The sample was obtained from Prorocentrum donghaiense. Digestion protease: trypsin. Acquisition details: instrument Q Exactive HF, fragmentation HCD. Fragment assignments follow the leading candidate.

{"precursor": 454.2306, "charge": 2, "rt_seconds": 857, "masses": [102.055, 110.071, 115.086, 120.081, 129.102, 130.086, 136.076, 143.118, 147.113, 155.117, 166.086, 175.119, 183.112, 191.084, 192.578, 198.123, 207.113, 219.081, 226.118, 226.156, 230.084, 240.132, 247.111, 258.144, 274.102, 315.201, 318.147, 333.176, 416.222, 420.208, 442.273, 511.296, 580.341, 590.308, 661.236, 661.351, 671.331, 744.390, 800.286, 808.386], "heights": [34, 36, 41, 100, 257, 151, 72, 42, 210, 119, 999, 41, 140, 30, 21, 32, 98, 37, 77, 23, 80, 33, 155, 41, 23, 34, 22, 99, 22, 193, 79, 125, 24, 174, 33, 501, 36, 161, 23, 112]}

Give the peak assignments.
[(147.11, "y1 +K"), (333.18, "y3 +GE"), (420.21, "y4 +S"), (590.31, "y6 +GL"), (661.35, "y7 +A"), (808.39, "y8 +M[Oxidation]"), (247.11, "b2 +VM[Oxidation]"), (318.15, "b3 +A"), (129.10, "y1-H2O"), (130.09, "y1-NH3"), (258.14, "y2-H2O"), (744.39, "y8-CH4SO"), (183.11, "b2-CH4SO"), (274.10, "int(SGE)"), (102.06, "E immonium")]

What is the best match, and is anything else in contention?
VM[Oxidation]AGLSGEK
Confidence in the match: firm
Alternatives: none found

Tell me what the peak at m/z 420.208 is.
The annotation at m/z 420.208 is y4, which stands for the last 4 residues (SGEK), charge 1+.

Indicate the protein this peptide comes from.
Lactate/malate dehydrogenase C-terminal domain-containing protein (PCOR1329_LOCUS17916, A0ABN9R777, Prorocentrum cordatum), residues 12 to 20.

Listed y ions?
y1, y3, y4, y6, y7 and y8.

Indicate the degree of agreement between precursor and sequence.
With a calculated m/z of 454.2313, the error comes to -1.6 ppm.